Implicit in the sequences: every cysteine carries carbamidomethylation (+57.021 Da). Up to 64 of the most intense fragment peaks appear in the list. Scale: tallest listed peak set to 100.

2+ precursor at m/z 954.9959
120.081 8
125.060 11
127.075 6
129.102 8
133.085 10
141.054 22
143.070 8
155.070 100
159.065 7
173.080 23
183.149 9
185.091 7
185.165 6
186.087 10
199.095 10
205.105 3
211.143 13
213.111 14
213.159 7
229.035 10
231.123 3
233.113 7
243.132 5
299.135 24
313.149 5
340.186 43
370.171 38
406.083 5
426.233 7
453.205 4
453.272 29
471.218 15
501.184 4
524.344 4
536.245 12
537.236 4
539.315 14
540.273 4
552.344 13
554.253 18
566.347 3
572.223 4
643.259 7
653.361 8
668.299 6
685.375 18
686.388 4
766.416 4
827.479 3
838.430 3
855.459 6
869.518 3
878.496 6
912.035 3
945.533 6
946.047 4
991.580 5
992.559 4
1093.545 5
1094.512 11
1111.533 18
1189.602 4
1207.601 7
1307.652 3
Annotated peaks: 185.091 [b2], 233.113 [y2], 299.135 [b3], 313.149 [int(TNP)], 340.186 [int(PLE)], 370.171 [b4], 426.233 [int(PSQL)], 453.205 [b5-H2O], 453.272 [int(LPLE)], 471.218 [b5], 539.315 [int(PSQLL)], 554.253 [b6-H2O], 668.299 [b7-H2O], 685.375 [y6], 1094.512 [b11-NH3], 1111.533 [b11], 1207.601 [b12-NH3]
Likeliest peptide: (+42.01)-AANATTNPSQLLPLELVD (prob. 90%)
Elemental formula: C83H137N21O30
Theoretical neutral mass: 1907.9840 Da
Matched intensity: 39%
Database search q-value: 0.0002
Source protein: U6 snRNA-associated Sm-like protein LSm5 (LSM5, Q9Y4Y9)
Protein positions: 2-19
Organism: Homo sapiens

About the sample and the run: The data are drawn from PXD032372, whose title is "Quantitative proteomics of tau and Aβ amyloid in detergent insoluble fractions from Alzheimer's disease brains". The analysed material came from Homo sapiens. Sample details: material: frontal cortex; clinical group: Alzheimer's disease. Protease for the digest: Lys-N. Which instrument and fragmentation? Orbitrap Eclipse and HCD.